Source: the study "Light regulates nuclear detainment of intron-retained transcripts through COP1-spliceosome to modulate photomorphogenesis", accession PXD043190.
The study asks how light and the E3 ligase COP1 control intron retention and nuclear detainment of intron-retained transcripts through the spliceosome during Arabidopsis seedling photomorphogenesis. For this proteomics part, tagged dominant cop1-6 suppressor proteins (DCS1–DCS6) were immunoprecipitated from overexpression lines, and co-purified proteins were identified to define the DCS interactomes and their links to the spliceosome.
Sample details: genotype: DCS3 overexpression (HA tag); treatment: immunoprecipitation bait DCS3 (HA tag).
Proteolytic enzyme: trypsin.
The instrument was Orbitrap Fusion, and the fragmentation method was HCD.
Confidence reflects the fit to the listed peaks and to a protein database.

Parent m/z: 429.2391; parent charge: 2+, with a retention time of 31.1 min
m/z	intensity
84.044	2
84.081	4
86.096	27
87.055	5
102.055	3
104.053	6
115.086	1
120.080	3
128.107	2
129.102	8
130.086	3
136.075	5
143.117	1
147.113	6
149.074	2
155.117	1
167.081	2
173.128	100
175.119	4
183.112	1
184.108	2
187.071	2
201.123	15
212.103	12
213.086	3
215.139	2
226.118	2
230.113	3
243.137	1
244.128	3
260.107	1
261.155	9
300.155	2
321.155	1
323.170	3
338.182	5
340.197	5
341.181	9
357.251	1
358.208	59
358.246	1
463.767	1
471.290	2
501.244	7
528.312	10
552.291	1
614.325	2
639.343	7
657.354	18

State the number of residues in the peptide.
The peptide has 8 residues.

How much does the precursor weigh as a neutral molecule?
Applying (m/z − 1.00728) × 2 yields 856.464 Da.

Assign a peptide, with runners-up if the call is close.
1) SLEGLPNK (99%)

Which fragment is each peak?
y1: 147.113
y2: 261.155
y3: 358.208
y4: 471.290
y5: 528.312
y6: 657.354
b2: 201.123
y1-H2O: 129.102
y1-NH3: 130.086
y2-NH3: 244.128
y3-H2O: 340.197
y3-NH3: 341.181
y6-H2O: 639.343
b2-H2O: 183.112
a2: 173.128
internal-PN-CO: 184.108
internal-EG: 187.071
internal-PN: 212.103
internal-LEG: 300.155
immonium E-H2O: 84.044
immonium K-NH3: 84.081
immonium L/I: 86.096
immonium N: 87.055
immonium E: 102.055

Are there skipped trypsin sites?
No site was missed.

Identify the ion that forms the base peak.
Peak at m/z 173.128, assigned a2: the first 2 residues (SL), charge 1+, minus CO.

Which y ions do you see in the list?
y1, y2, y3, y4, y5 and y6.

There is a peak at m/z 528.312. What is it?
The ion observed at m/z 528.312 is y5. It represents the last 5 residues (GLPNK), charge 1+.